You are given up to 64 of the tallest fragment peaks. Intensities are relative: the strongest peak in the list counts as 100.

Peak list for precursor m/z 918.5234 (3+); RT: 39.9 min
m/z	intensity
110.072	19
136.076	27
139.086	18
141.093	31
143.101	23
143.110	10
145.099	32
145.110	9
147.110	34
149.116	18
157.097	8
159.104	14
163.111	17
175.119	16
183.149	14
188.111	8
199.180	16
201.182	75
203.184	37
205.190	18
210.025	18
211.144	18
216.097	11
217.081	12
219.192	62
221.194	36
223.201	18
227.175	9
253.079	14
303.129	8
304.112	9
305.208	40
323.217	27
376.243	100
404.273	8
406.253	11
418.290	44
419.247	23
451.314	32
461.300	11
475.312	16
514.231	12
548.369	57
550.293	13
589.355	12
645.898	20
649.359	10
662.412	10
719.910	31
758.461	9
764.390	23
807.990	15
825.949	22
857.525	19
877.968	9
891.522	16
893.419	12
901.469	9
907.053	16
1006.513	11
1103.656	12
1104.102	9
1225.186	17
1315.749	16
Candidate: [+304.2054]-NMVDELK[+304.2054]PDVITQNPK[+304.2054]
Probability: 99%
Competing matches: none
Modifications: an iTRAQ 8-plex tag on the N-terminus, an iTRAQ 8-plex tag on K7 and an iTRAQ 8-plex tag on K16 | Chemical formula: C100[13C]21H205N30[15N]3O36S | Theoretical neutral mass: 2752.5561 Da | Explained intensity: 18% | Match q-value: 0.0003 | Observed mass: 2752.548 Da | Order taken from the database: N1-M2, E5-L6, P8-D9, V10-I11, T12-Q13
Annotated peaks: y1 (451.314) | y2 (548.369) | b2 (550.293) | b3 (649.359) | y3 (662.412) | b7(2+) (719.910) | b4 (764.390) | b9(2+) (825.949) | y5 (891.522) | b6 (1006.513) | y9 (1315.749)

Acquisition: The sample comes from Penaeus vannamei. Conditions of this sample: material: hepatopancreas; treatment: white spot syndrome virus infection; time: 12 h post infection. The protease here was trypsin. Instrument used: Q Exactive HF.